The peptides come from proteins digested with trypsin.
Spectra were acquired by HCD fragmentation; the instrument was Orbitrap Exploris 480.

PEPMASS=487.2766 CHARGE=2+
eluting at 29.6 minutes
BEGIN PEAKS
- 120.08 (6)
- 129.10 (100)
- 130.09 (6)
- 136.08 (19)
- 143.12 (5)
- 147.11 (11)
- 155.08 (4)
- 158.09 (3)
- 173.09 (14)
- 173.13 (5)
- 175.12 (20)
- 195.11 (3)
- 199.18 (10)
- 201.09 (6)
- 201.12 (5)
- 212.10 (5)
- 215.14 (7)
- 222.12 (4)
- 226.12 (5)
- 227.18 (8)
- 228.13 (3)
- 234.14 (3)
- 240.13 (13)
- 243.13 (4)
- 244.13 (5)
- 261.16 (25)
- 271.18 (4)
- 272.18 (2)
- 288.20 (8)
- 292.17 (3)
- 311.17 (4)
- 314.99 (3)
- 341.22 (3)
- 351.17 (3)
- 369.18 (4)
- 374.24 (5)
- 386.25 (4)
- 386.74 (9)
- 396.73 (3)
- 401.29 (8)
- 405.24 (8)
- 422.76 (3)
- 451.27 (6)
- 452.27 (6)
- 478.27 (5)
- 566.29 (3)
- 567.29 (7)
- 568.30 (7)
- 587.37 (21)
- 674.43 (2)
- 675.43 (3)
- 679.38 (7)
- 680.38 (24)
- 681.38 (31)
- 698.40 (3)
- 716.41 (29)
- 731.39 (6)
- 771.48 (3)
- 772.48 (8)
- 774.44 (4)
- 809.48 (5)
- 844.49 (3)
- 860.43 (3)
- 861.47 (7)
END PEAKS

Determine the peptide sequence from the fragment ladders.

The precursor, m/z 487.2766 with charge state 2+, has neutral mass 972.539 Da.

y series, C-terminal end first, starting from the mass of water plus a proton (19.018):
y1 175.12: +156.10 = R
y2 288.20: +113.08 = L/I
y3 401.29: +113.09 = L/I
y4 587.37: +186.08 = W
y5 716.41: +129.04 = E
Delta (MH+ - last y): 257.14 = a mass that would fit A + W, or E + K, or R + T

That gives [gap 257.14]EWLLR; these steps do not settle the rest. Read L as L or I.

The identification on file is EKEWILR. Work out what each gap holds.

The gap of 257.14 is EK, calculated 257.138.
Its calculated mass is 972.539 Da, and the precursor gives 972.539.

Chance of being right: 99%
Assignments:
m/z 716.41: y5
m/z 587.37: y4
m/z 175.12: y1
m/z 240.13: b2-H2O
m/z 288.20: y2
m/z 401.29: y3
m/z 478.27: prec-H2O 2+
m/z 271.18: y2-NH3
m/z 369.18: b3-H2O
m/z 422.76: y6 2+
m/z 698.40: y5-H2O
m/z 158.09: y1-NH3